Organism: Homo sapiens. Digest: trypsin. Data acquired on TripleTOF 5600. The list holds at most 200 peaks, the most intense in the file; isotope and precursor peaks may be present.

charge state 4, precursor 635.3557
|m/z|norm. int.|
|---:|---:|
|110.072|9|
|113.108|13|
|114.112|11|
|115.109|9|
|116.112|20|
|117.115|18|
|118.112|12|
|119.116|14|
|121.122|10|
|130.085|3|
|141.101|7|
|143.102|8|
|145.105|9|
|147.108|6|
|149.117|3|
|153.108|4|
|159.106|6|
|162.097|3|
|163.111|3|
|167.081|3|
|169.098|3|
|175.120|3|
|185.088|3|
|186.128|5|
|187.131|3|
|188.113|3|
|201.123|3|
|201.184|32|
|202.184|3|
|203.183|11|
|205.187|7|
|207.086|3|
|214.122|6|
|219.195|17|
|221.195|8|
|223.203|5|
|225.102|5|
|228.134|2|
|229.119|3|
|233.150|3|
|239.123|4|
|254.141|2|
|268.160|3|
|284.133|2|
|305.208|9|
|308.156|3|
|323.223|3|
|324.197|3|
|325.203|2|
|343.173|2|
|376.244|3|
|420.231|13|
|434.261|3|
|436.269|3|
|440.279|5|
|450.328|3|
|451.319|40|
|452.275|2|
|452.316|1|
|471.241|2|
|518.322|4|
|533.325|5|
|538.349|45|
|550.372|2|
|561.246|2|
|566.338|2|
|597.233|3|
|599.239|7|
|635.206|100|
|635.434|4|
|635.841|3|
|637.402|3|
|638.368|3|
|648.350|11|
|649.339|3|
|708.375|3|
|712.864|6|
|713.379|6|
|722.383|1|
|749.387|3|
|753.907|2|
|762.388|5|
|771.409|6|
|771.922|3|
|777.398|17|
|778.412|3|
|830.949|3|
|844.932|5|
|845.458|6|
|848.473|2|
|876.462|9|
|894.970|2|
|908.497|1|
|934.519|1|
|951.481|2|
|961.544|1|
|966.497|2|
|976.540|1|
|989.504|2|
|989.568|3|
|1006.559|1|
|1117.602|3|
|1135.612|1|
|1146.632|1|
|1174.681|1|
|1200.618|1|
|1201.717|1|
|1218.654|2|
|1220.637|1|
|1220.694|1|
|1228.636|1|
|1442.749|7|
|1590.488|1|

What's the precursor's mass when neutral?
It is 2537.394 Da, since (m/z − 1.00728) × 4 gives that value.

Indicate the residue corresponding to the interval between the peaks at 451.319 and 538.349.
The interval measures 87.030 and matches serine (S), residue mass 87.032.

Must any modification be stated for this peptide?
Yes - an iTRAQ 8-plex tag on the N-terminus and an iTRAQ 8-plex tag on K17.

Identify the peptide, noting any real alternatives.
[iTRAQ8plex]-DLDEVLQTHSVFVNVSK[iTRAQ8plex] (confidence 0.99)

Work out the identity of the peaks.
110.072 -> imm. H; 113.108 -> reporter; 114.112 -> reporter; 115.109 -> reporter; 116.112 -> reporter; 117.115 -> reporter; 118.112 -> reporter; 119.116 -> reporter; 121.122 -> reporter; 451.319 -> y1; 533.325 -> b2; 538.349 -> y2; 648.350 -> b3; 712.864 -> b10-H2O^2+; 771.409 -> b11^2+; 777.398 -> b4; 876.462 -> b5; 1117.602 -> b7; 1218.654 -> b8; 1442.749 -> b10

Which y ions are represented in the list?
y1 and y2.